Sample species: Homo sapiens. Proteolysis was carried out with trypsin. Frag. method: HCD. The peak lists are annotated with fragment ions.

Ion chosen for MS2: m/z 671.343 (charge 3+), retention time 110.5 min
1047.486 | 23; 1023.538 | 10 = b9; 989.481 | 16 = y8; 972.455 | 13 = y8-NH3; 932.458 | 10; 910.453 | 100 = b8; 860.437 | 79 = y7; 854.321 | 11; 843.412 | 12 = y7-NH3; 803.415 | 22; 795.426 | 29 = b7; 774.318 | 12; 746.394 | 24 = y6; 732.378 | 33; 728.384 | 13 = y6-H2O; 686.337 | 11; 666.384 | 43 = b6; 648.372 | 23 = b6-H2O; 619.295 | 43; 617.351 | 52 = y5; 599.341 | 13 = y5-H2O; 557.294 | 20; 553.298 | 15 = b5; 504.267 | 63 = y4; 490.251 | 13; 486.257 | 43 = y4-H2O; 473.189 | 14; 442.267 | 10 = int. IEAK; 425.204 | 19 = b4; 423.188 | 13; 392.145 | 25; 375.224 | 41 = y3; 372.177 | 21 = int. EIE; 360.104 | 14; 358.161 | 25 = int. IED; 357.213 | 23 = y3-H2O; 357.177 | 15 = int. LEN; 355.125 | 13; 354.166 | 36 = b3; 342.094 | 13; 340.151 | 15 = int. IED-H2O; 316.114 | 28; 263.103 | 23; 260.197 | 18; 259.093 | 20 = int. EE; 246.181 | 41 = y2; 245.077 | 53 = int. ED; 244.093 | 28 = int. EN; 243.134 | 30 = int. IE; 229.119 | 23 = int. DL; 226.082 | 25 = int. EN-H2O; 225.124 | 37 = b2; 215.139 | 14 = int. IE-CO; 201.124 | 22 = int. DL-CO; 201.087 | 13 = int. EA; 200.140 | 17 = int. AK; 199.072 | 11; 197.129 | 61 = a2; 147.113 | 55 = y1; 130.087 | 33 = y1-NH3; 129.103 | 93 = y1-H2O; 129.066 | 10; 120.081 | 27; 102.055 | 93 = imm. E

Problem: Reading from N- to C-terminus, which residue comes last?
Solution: Lysine [K].

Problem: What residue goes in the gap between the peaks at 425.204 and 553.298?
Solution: Observed difference: 128.094. Matching residue: lysine (K). Residue mass: 128.095.

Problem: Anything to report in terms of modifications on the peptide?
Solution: Yes. To be listed: cyclisation to pyroglutamate on the N-terminus.

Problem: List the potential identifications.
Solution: [Gln->pyro-Glu]-QIEAKIEDLENEIEEVK
Confidence in the match: almost certain

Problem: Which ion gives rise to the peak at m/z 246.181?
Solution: m/z 246.181, ion y2, the last 2 residues (VK), charge 1+.

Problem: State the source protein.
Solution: Centromere protein H (CENPH, Q9H3R5), residues 77 to 93.

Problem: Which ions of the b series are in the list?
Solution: b2, b3, b4, b5, b6, b7, b8 and b9.

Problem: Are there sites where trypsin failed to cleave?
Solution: 1 missed: after K5.